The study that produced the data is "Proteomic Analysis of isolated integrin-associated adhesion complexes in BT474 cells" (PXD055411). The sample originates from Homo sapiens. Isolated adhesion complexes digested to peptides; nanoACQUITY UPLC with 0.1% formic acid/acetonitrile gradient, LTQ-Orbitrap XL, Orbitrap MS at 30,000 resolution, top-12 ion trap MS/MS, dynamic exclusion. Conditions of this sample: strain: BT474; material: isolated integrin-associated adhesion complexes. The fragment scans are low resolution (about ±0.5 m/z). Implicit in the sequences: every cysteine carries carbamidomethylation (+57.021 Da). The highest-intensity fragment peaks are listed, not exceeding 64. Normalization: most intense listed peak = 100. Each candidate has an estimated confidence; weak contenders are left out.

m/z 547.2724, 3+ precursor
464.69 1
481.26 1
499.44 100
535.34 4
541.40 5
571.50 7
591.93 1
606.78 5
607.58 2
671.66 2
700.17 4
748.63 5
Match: unknown